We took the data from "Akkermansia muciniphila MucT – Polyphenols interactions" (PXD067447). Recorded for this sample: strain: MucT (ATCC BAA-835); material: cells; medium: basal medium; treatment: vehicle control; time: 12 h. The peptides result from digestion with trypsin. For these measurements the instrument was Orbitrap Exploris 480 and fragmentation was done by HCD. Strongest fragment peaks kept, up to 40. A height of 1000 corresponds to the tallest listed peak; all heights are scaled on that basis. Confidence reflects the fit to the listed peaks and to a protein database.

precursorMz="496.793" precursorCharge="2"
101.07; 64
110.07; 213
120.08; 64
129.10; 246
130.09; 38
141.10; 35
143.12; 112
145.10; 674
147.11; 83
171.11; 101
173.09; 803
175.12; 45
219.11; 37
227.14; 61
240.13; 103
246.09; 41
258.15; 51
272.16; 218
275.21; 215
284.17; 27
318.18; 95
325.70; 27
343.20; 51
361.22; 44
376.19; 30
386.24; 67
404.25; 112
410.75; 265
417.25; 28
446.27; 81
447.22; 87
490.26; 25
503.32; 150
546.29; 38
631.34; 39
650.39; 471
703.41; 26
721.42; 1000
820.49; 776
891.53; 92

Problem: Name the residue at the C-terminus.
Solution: Lysine (K).

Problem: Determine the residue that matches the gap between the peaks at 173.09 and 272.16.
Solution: Observed difference: 99.07. Matching residue: valine (V). Residue mass: 99.07.

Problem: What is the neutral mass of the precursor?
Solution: 991.571 Da, where the mass equals 2 times (m/z − 1.00728).

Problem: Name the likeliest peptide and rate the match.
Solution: TAVAFVEKK
Match confidence: 99%

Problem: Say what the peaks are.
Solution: 147.11 is y1 | 275.21 is y2 | 404.25 is y3 | 503.32 is y4 | 650.39 is y5 | 325.70 is y5++ | 721.42 is y6 | 361.22 is y6++ | 820.49 is y7 | 410.75 is y7++ | 891.53 is y8 | 446.27 is y8++ | 173.09 is b2 | 272.16 is b3 | 343.20 is b4 | 490.26 is b5 | 129.10 is y1-H2O | 130.09 is y1-NH3 | 386.24 is y3-H2O | 703.41 is y6-H2O | 145.10 is a2 | 143.12 is internal AV-CO | 171.11 is internal AV | 219.11 is internal AF | 240.13 is internal EK-H2O | 258.15 is internal EK | 318.18 is internal VAF | 376.19 is internal FVE | 417.25 is internal VAFV | 447.22 is internal AFVE | 120.08 is imm F

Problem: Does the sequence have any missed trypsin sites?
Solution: It contains 1, located after K8.